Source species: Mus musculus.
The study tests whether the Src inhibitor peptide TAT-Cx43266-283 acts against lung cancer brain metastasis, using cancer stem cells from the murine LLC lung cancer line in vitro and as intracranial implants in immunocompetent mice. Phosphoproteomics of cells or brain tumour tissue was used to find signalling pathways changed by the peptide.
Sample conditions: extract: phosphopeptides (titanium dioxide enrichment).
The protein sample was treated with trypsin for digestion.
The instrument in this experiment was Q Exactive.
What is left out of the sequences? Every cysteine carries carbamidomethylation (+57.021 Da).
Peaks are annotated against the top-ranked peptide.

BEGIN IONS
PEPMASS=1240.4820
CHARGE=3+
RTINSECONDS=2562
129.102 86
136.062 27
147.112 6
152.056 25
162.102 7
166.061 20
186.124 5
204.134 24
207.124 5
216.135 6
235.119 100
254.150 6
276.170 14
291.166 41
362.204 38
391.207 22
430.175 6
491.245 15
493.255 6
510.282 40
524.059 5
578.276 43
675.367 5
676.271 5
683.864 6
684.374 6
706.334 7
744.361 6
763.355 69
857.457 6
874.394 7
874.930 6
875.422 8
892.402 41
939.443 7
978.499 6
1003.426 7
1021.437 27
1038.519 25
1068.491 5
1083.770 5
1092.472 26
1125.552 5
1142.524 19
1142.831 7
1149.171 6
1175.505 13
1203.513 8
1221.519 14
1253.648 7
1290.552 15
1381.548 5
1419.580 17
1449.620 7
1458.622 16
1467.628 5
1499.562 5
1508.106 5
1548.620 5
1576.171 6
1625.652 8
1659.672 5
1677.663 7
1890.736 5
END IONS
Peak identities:
y1 +K: 147.112
y2 +G: 204.134
y3 +S: 291.166
y4 +A: 362.204
y5 +E: 491.245
y6 +S: 578.276
y7 +Q: 706.334
y8 +G: 763.355
y9 +E: 892.402
y10 +E: 1021.437
y11 +A: 1092.472
y12 +E: 1221.519
b2 +FK: 276.170
b4 +PH: 510.282
b8: 939.443
b9 +V: 1038.519
b10 +S: 1125.552
b11 +K: 1253.648
b12^2 +L: 683.864
y1-18: 129.102
y2-18: 186.124
y9-18: 874.394
y10-18: 1003.426
y12-18: 1203.513
y13-98: 1290.552
y14-98: 1419.580
y14-18: 1499.562
y15-98: 1548.620
y16-98: 1677.663
b4-17: 493.255
internal PH-28: 207.124
internal SK: 216.135
internal PH: 235.119
internal PSNM: 430.175
Proposed peptide: FKPHPSNMVSKLS[Phospho]S[Phospho]EDEEES[Phospho]EAEEGQSEASGK
Conf.: 0.95
Chemical formula: C143H226N39O69P3S
Calculated mass: 3718.4308 Da
Intensity explained: 73%
Cleavages seen: 19 of 31
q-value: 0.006
Protein: Neuroguidin (Ngdn, Q9DB96)
Location: 130-161
Residues whose order the peaks leave open: F1-K2, P3-H4, P5-M8, S13-S20